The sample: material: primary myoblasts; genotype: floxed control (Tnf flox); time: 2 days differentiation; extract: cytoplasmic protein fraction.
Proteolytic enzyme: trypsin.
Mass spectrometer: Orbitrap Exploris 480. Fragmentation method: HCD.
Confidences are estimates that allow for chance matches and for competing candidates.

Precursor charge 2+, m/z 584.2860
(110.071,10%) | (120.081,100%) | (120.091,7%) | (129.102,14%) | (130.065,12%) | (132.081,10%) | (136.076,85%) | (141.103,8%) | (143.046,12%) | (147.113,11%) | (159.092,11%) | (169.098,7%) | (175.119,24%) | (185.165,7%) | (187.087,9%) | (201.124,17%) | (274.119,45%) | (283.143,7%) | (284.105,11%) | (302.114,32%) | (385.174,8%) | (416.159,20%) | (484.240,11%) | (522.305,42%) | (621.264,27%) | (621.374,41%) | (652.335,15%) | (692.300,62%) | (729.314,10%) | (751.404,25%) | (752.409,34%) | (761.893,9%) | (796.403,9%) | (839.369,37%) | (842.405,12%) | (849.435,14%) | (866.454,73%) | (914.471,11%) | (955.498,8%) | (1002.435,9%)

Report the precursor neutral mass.
Neutral mass = 2 × (m/z − 1.00728) = 1166.557 Da.

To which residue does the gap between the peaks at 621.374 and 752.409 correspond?
The gap comes to 131.035. The residue that fits is methionine (M), residue mass 131.040.

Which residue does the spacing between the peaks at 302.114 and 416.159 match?
Subtraction gives 114.045, which matches the residue mass of asparagine (N) (114.043).

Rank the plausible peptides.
{"DWNMVYLAR": "99%"}

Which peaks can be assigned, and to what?
175.12 [y1]; 522.31 [y4]; 621.37 [y5]; 752.41 [y6]; 866.45 [y7]; 302.11 [b2]; 416.16 [b3]; 849.44 [y7-NH3]; 284.11 [b2-H2O]; 274.12 [a2]; 136.08 [immonium Y]; 159.09 [immonium W]

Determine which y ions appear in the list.
y1, y4, y5, y6 and y7.

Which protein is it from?
Peptide-N(4)-(N-acetyl-beta-glucosaminyl)asparagine amidase (Ngly1, Q9JI78), residues 531 to 539.

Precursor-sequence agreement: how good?
Taking 584.2844 as the calculated m/z, the error equals +2.7 ppm.

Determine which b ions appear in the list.
b2 and b3.